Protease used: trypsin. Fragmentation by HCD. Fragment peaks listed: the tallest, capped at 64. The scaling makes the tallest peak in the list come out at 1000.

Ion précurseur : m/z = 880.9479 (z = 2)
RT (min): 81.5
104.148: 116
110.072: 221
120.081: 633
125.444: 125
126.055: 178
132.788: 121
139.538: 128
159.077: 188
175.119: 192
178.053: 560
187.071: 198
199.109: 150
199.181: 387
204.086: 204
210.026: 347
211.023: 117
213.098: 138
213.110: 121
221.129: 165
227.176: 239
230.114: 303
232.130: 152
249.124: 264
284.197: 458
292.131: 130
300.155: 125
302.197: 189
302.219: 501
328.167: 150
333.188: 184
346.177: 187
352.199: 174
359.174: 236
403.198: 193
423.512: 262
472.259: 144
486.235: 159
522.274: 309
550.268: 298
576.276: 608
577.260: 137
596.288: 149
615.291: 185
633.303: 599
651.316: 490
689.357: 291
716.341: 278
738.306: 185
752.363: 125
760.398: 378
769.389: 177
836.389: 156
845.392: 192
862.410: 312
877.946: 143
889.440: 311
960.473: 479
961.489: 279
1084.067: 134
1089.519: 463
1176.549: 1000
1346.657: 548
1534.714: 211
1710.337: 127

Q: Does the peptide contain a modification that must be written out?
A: No modifications to list.

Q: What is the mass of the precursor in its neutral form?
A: 1759.881 Da, found by subtracting 1.00728 from the m/z and multiplying the difference by 2.

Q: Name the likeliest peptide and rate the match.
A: LLGMGLSEAEAIGADSAR (confidence 0.99)

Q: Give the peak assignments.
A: {"y1": 175.119, "a2": 199.181, "b2": 227.176, "b3": 284.197, "y3": 333.188, "int(LGMG)": 359.174, "b5": 472.259, "y6": 576.276, "y7": 689.357, "y8": 760.398, "y9": 889.440, "y10": 960.473, "y11": 1089.519, "y12": 1176.549, "y14": 1346.657, "y16": 1534.714}

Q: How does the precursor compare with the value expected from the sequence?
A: m/z calculated: 880.9460. Resulting error: +2.2 ppm.

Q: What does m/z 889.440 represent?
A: The ion y9 gives the peak at m/z 889.440; it corresponds to the last 9 residues (EAIGADSAR), charge 1+.

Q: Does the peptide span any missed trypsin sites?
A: No site was missed.

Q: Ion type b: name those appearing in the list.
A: b2, b3 and b5.